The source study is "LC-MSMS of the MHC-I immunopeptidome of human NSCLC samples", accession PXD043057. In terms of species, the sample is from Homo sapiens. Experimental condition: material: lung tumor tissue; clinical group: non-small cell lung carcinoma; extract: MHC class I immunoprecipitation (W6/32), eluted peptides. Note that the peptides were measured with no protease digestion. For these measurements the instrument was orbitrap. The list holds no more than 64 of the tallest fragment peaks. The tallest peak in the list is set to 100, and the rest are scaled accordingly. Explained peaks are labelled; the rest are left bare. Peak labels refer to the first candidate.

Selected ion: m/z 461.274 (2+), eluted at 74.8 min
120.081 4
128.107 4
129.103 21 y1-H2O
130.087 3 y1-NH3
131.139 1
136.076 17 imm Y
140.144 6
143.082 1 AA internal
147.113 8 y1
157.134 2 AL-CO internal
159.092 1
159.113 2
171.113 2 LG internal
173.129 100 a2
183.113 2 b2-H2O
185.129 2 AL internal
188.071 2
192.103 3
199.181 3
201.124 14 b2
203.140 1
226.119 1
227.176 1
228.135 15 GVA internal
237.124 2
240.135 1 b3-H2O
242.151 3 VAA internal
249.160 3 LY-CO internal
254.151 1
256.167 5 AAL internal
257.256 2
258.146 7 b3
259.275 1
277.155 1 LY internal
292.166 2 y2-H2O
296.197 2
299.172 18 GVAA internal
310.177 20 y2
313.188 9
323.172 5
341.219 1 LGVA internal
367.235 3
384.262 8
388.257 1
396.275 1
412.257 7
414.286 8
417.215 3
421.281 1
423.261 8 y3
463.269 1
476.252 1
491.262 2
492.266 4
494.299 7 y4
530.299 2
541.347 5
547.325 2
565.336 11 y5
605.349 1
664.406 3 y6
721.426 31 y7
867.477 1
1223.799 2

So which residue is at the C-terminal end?
Residue: lysine (K).

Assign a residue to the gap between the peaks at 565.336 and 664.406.
Spacing 99.070 -> valine (V), residue mass 99.068.

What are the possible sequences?
SLGVAALYK, very high, 99%

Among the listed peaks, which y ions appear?
y1, y2, y3, y4, y5, y6 and y7.

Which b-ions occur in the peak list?
b2 and b3.

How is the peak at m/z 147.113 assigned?
mz=147.113; ion=y1; description=the last residue (K), charge 1+

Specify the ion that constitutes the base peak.
The peak at m/z 173.129 is a2: the first 2 residues (SL), charge 1+, minus CO.